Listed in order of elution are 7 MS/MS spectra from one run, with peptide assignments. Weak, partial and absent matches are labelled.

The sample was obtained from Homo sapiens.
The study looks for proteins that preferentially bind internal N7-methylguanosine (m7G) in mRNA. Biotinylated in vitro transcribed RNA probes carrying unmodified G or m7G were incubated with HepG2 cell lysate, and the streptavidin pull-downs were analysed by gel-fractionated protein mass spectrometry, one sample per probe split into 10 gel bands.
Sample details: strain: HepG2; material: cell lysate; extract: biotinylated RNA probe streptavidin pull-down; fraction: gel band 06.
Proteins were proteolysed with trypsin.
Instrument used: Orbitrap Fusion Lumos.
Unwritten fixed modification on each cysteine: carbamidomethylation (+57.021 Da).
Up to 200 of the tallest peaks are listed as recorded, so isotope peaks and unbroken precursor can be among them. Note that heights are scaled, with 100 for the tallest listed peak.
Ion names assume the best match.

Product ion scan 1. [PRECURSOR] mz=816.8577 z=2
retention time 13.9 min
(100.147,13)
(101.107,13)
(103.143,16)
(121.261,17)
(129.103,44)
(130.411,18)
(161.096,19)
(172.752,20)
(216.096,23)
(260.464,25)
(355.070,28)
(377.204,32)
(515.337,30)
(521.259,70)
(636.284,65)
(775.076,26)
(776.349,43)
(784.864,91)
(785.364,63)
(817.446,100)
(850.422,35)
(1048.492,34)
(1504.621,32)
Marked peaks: 377.204 -> y3+, 521.259 -> y5+, 636.284 -> y6+, 850.422 -> y8+, 1504.621 -> y13+, 129.103 -> y1-H2O+, 101.107 -> a1+, 784.864 -> precursor-CH4SO++, 785.364 -> precursor-CH4SO++ isotope
Interpretation: KDM(+15.99)YNDTLN(+0.98)GSTEK (0.90)
Share of listed intensity explained: 52%; Protein match: KH domain-containing RNA-binding protein QKI (QKI, Q96PU8)

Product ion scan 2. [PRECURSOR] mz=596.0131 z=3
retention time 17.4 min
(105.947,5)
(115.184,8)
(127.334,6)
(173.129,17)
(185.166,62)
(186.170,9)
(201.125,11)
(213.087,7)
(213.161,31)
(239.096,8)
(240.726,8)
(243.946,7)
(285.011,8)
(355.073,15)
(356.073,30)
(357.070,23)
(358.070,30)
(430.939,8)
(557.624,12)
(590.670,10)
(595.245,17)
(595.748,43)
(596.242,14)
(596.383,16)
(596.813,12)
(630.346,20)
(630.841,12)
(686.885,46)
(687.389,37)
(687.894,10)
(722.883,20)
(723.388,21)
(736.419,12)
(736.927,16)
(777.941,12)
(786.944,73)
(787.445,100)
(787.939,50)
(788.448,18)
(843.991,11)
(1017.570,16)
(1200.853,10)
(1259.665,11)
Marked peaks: none made
Interpretation: no peptide assigned

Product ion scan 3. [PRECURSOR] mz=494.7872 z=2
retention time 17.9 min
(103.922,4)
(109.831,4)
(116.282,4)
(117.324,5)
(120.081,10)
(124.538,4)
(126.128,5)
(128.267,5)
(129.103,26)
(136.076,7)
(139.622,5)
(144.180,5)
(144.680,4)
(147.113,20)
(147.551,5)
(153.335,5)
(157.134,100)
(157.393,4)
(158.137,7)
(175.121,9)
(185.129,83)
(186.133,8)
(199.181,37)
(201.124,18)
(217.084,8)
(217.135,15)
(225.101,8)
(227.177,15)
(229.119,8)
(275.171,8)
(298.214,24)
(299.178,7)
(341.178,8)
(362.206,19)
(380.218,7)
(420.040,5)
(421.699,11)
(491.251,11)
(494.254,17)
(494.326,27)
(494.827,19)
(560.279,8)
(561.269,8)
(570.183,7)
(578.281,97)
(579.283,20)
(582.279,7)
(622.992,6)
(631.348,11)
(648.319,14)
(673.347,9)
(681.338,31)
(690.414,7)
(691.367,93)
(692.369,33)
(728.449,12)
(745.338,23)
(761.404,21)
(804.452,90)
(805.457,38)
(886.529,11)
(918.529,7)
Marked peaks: 147.113 -> y1+, 275.171 -> y2+, 362.206 -> y3+, 491.251 -> y4+, 578.281 -> y5+, 691.367 -> y6+, 804.452 -> y7+, 185.129 -> b2+, 298.214 -> b3+, 129.103 -> y1-H2O+, 157.134 -> a2+, 199.181 -> int. LL-CO, 201.124 -> int. IS, 217.084 -> int. SE, 227.177 -> int. LL, 158.137 -> a2+ isotope, 186.133 -> b2+ isotope, 579.283 -> y5+ isotope, 692.369 -> y6+ isotope, 805.457 -> y7+ isotope
Interpretation: ALLISESQK (0.99)
Share of listed intensity explained: 66%; Protein match: Zinc finger protein 346 (ZNF346, Q9UL40); Peptide ends: one end was not made by the enzyme

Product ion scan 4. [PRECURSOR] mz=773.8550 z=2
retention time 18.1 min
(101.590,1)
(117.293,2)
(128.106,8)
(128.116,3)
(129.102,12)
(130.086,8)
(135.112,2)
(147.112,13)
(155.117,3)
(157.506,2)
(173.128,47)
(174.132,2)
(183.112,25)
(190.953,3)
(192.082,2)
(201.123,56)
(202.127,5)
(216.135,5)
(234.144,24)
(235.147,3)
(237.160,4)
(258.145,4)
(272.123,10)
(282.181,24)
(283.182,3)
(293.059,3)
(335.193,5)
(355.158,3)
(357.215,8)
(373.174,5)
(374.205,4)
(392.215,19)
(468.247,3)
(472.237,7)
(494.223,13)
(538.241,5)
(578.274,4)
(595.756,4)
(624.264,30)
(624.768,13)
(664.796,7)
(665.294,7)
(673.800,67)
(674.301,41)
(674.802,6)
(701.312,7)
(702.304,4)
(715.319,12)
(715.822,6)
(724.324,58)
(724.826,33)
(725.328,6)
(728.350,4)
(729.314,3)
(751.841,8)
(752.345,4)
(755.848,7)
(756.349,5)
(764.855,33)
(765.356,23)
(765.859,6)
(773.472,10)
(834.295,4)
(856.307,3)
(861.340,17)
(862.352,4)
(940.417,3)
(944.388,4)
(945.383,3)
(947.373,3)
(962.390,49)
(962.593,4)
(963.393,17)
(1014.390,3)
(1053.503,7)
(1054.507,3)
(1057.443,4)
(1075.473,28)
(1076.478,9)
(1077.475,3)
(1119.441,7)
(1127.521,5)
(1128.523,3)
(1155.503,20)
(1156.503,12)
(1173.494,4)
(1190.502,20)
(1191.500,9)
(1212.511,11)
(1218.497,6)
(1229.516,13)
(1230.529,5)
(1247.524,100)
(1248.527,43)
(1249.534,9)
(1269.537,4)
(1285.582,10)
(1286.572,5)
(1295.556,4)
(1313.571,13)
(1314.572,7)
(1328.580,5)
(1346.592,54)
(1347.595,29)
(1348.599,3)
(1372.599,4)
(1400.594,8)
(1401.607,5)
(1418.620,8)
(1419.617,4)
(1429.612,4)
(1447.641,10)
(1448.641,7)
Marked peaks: 147.112 -> y1+, 234.144 -> y2+, 335.193 -> y3+, 392.215 -> y4+, 701.312 -> y7+, 861.340 -> y8+, 962.390 -> y9+, 1075.473 -> y10+, 538.241 -> y10++, 1190.502 -> y11+, 595.756 -> y11++, 1247.524 -> y12+, 624.264 -> y12++, 1346.592 -> y13+, 673.800 -> y13++, 1447.641 -> y14+, 724.324 -> y14++, 201.123 -> b2+, 357.215 -> b4+, 472.237 -> b5+, 1155.503 -> b11+, 1212.511 -> b12+, 1313.571 -> b13+, 1400.594 -> b14+, 129.102 -> y1-H2O+, 130.086 -> y1-NH3+, 216.135 -> y2-H2O+, 374.205 -> y4-H2O+, 944.388 -> y9-H2O+, 1229.516 -> y12-H2O+, 1328.580 -> y13-H2O+, 664.796 -> y13-H2O++, 665.294 -> y13-NH3++, 715.319 -> y14-H2O++, 183.112 -> b2-H2O+, 282.181 -> b3-H2O+, 1295.556 -> b13-H2O+, 173.128 -> a2+, 1285.582 -> a13+, 1372.599 -> a14+, 764.855 -> precursor-H2O++, 258.145 -> int. TVG, 272.123 -> int. VGD, 373.174 -> int. TVGD, 174.132 -> a2+ isotope, 202.127 -> b2+ isotope, 235.147 -> y2+ isotope, 283.182 -> b3-H2O+ isotope, 624.768 -> y12++ isotope, 674.301 -> y13++ isotope, 674.802 -> y13++ 2nd isotope, 715.822 -> y14-H2O++ isotope, 724.826 -> y14++ isotope, 725.328 -> y14++ 2nd isotope, 765.356 -> precursor-H2O++ isotope, 765.859 -> precursor-H2O++ 2nd isotope, 945.383 -> y9-H2O+ isotope, 963.393 -> y9+ isotope, 1076.478 -> y10+ isotope, 1077.475 -> y10+ 2nd isotope, 1156.503 -> b11+ isotope, 1191.500 -> y11+ isotope, 1230.529 -> y12-H2O+ isotope, 1248.527 -> y12+ isotope, 1249.534 -> y12+ 2nd isotope, 1314.572 -> b13+ isotope, 1347.595 -> y13+ isotope, 1348.599 -> y13+ 2nd isotope, 1401.607 -> b14+ isotope, 1448.641 -> y14+ isotope
Interpretation: VTVGDITCTGEGTSK with a sodium ion in place of a proton (+21.982 Da); the site is not settled (0.90)
Protein match: Interferon-inducible double-stranded RNA-dependent protein kinase activator A (PRKRA, O75569)

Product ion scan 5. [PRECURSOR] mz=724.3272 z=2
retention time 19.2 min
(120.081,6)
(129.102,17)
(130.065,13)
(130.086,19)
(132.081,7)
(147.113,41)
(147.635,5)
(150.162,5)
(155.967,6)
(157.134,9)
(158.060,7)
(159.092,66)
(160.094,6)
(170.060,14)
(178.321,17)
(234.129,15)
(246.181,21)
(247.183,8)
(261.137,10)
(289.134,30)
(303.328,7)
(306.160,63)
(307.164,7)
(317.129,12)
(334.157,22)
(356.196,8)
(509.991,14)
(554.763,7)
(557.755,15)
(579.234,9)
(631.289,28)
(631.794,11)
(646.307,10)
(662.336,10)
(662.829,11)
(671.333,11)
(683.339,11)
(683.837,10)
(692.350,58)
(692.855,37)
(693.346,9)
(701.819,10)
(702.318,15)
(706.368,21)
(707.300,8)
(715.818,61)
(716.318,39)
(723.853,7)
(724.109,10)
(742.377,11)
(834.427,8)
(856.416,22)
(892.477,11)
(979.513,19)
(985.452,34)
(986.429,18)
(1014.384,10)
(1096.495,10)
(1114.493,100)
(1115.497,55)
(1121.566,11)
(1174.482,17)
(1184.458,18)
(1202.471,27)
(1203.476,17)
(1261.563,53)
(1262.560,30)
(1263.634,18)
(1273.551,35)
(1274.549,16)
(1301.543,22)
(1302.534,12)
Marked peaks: none made
Interpretation: no peptide assigned

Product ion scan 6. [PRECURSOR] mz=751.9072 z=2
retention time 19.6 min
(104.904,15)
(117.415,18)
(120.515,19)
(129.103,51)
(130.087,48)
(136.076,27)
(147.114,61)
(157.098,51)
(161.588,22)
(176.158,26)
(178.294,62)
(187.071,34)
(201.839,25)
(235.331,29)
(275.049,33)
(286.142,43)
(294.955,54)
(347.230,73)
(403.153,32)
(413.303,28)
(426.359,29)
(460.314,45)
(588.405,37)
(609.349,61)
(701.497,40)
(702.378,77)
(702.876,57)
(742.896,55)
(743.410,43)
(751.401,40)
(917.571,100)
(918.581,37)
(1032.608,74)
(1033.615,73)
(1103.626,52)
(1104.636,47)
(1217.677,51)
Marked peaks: 147.114 -> y1+, 347.230 -> y3+, 460.314 -> y4+, 588.405 -> y5+, 701.497 -> y6+, 917.571 -> y8+, 1032.608 -> y9+, 1103.626 -> y10+, 1217.677 -> y11+, 609.349 -> y11++, 702.378 -> y13++, 157.098 -> b2+, 286.142 -> b3+, 130.087 -> y1-NH3+, 129.103 -> a2+, 742.896 -> precursor-H2O++, 743.410 -> precursor-NH3++, 187.071 -> int. GE, 702.876 -> y13++ isotope, 918.581 -> y8+ isotope, 1033.615 -> y9+ isotope, 1104.636 -> y10+ isotope
Interpretation: VGENADSQ(+0.98)IKLSIK (0.98)
Share of listed intensity explained: 73%; Protein match: Histone H1.0 (H1-0, P07305)

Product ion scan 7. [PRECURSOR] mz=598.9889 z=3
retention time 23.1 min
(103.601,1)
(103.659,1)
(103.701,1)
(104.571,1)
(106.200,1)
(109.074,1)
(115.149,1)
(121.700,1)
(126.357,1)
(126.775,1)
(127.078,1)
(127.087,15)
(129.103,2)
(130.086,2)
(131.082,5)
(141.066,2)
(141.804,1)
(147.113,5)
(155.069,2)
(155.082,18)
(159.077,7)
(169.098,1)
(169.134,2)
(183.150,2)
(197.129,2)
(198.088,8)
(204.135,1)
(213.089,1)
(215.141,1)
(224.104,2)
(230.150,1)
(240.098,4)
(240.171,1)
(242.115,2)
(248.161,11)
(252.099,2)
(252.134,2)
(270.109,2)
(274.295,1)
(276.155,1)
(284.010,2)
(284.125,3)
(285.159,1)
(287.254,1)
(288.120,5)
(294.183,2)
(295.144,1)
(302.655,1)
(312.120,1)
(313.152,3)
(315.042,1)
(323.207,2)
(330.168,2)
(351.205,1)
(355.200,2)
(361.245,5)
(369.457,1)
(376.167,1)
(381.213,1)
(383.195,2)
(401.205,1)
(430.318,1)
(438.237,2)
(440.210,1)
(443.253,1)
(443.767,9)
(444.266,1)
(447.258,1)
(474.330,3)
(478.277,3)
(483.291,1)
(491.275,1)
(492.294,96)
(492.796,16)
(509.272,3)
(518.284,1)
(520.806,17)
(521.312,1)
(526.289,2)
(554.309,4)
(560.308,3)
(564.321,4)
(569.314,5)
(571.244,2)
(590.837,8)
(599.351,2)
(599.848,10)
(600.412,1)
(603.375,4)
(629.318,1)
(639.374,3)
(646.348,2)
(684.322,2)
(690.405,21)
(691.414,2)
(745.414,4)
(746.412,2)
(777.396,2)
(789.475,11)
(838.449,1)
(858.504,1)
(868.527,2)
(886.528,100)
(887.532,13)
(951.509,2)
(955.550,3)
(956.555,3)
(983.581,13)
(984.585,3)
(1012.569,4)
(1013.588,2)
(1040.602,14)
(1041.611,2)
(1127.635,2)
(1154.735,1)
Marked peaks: 147.113 -> y1+, 276.155 -> y2+, 518.284 -> y4+, 646.348 -> y5+, 745.414 -> y6+, 858.504 -> y7+, 955.550 -> y8+, 478.277 -> y8++, 1012.569 -> y9+, 159.077 -> b2+, 288.120 -> b3+, 401.205 -> b4+, 684.322 -> b7+, 129.103 -> y1-H2O+, 130.086 -> y1-NH3+, 629.318 -> y5-NH3+, 141.066 -> b2-H2O+, 270.109 -> b3-H2O+, 383.195 -> b4-H2O+, 131.082 -> a2+, 746.412 -> y6+ isotope, 956.555 -> y8+ isotope
Interpretation: SAELPDAVGPIVQLQ(+0.98)EK (0.85)
Share of listed intensity explained: 11%; Protein match: KH domain-containing RNA-binding protein QKI (QKI, Q96PU8)